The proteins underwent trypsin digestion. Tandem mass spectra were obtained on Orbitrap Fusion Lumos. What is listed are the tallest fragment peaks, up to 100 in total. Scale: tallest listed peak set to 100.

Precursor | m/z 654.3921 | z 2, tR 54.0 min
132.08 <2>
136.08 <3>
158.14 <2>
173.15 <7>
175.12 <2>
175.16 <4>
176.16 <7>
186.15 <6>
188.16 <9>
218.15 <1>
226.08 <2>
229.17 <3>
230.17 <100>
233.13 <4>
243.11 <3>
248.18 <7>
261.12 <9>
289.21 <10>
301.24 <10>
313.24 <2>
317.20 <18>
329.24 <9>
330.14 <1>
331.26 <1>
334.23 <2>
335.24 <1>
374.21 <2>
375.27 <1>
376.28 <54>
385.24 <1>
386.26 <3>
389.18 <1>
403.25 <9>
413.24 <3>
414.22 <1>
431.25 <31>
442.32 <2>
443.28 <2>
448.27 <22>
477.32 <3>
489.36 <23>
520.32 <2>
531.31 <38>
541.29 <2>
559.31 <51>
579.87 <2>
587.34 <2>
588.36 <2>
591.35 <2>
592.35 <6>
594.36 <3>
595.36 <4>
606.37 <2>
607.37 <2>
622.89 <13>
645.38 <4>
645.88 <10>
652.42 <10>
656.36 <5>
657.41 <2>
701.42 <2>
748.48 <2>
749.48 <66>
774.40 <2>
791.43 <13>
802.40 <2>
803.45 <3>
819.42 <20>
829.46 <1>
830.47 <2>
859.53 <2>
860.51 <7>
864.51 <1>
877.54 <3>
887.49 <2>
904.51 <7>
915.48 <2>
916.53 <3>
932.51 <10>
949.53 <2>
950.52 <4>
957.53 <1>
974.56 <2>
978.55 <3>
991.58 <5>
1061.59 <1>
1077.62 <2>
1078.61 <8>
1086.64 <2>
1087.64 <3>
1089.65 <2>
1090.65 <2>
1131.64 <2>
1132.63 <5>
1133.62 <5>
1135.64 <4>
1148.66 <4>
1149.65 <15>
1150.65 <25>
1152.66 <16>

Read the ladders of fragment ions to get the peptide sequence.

The 2+ precursor ion, m/z 654.3921, has neutral mass 1306.770 Da.

From a start of water plus a proton (19.018), the y ions read from the C-terminal end:
y1 376.28: +357.26 = K(+229.16)
y2 489.36: +113.08 = L/I
y3 652.42: +163.06 = Y
y4 749.48: +97.06 = P
y5 877.54: +128.06 = Q
y6 991.58: +114.04 = N
Remainder from the last y ion to MH+: 316.20 = S with the terminal +229.16

b series, N-terminal end first, starting from the mass of a proton (1.007):
b1 317.20: +316.19 = S with the terminal +229.16
b2 431.25: +114.05 = N
b3 559.31: +128.06 = Q
b4 656.36: +97.05 = P
b5 819.42: +163.06 = Y
b6 932.51: +113.09 = L/I
Final b -> MH+ less water: 357.26 = K(+229.16)

Result: [TMT6plex]-SNQPYIK[TMT6plex], 1306.765 Da (calculated). The masses do not tell L from I, so that choice is not read from the ladders.

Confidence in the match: 0.99
Labelled peaks:
  136.08 Imm-Y
  230.17 intact tag
  233.13 PY-CO internal
  243.11 NQ internal
  261.12 PY internal
  289.21 a1
  317.20 b1
  374.21 PYI internal
  376.28 y1
  389.18 QPY internal
  403.25 a2
  413.24 b2-H2O
  414.22 b2-NH3
  431.25 b2
  489.36 y2
  531.31 a3
  541.29 b3-H2O
  559.31 b3
  645.38 precursor-H2O(2+)
  645.88 precursor-NH3(2+)
  652.42 y3
  656.36 b4
  749.48 y4
  791.43 a5
  802.40 b5-NH3
  819.42 b5
  860.51 y5-NH3
  877.54 y5
  904.51 a6
  915.48 b6-NH3
  932.51 b6
  974.56 y6-NH3
  991.58 y6